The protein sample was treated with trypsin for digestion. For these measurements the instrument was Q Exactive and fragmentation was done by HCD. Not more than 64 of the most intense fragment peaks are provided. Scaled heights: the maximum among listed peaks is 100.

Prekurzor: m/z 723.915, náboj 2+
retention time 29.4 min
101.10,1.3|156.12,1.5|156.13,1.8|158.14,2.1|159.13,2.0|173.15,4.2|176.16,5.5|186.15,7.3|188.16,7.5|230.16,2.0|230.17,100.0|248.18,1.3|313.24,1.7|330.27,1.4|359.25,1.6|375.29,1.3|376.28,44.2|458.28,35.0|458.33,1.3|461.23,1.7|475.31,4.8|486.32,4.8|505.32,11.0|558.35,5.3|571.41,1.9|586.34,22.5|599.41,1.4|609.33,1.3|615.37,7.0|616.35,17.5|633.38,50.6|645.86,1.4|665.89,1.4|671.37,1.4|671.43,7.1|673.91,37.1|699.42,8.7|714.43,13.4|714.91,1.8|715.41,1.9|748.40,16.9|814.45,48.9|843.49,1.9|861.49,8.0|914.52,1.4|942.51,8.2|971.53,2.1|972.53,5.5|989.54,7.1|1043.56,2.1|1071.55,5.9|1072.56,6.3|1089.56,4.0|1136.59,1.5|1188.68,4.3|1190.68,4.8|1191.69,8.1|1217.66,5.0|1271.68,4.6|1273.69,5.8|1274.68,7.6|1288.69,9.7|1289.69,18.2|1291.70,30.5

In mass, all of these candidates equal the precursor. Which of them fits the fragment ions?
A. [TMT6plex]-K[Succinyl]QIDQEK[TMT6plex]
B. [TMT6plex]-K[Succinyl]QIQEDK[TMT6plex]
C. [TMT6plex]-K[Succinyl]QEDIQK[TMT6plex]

Option A: [TMT6plex]-K[Succinyl]QIDQEK[TMT6plex]. Totals of matched b and y ions: 12 for A, 8 for B and 6 for C.

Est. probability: 90%
What each peak is: y1 +K[TMT6plex] at 376.28, y2 +E at 505.32, y3 +Q at 633.38, y4 +D at 748.40, y5 +I at 861.49, y6 +Q at 989.54, b1 +[TMT6plex]-K[Succinyl] at 458.28, b2 +Q at 586.34, b3 +I at 699.42, b4 +D at 814.45, b5 +Q at 942.51, b6 +E at 1071.55, y1-NH3 at 359.25, y3-H2O at 615.37, y3-NH3 at 616.35, y6-H2O at 971.53, a2 at 558.35, a3 at 671.43, a5 at 914.52, a6 at 1043.56, p-H2O++ at 714.91, cleaved tag at 230.17, p-H2O++ 13C at 715.41, b6 13C at 1072.56